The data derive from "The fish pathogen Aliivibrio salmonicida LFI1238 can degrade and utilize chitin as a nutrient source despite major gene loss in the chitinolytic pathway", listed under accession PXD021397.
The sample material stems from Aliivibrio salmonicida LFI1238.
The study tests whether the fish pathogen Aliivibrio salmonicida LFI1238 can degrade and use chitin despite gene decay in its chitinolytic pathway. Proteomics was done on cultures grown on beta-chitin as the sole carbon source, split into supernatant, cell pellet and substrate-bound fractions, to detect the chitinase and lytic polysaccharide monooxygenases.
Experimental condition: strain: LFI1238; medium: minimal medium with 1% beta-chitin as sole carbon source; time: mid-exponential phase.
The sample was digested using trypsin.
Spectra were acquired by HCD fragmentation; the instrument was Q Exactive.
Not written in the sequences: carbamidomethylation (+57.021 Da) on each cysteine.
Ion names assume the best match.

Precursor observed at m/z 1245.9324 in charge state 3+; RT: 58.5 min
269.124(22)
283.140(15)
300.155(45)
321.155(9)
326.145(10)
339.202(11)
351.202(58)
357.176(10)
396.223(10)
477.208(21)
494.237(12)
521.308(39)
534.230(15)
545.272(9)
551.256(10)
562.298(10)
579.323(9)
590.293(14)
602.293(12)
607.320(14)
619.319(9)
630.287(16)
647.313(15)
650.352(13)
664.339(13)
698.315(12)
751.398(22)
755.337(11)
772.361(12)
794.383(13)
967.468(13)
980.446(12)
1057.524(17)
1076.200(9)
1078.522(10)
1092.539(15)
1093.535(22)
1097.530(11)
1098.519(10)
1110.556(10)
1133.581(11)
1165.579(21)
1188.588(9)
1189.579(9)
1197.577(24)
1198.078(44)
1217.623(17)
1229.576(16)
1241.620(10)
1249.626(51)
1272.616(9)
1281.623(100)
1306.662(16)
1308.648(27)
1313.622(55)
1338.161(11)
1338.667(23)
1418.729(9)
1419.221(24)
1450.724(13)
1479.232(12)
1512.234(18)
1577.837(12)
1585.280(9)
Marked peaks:
int. GPN: 269.124
int. GPQ: 283.140
b3: 300.155
int. GPNG: 326.145
int. PQL: 339.202
y3: 351.202
int. GPQL: 396.223
int. PNGPQ: 494.237
y5: 521.308
int. PNGPQL: 607.320
y6: 650.352
b7-NH3: 698.315
y7: 751.398
b8-NH3: 755.337
b8: 772.361
y9: 967.468
b10-NH3: 980.446
b11-H2O: 1092.539
b11-NH3: 1093.535
y10: 1098.519
b11: 1110.556
y21-CH4SO²⁺: 1197.577
y21-CH4SO²⁺+i: 1198.078
y21²⁺: 1229.576
y23-CH4SO²⁺: 1281.623
y12: 1308.648
y23²⁺: 1313.622
y14: 1577.837
Possible sequences:
1) GELFGPNGPQLPAPNM(ox)LM(diox)MDRIPLMSETEGLFGK [speculative, 15%]
2) GELFGPNGPQLPAPNMLM(diox)M(ox)DRIPLMSETEGLFGK [speculative, 10%]
3) GELFGPNGPQLPAPNM(ox)LMM(diox)DRIPLMSETEGLFGK [speculative, 10%]
Neutral mass: 3734.775 Da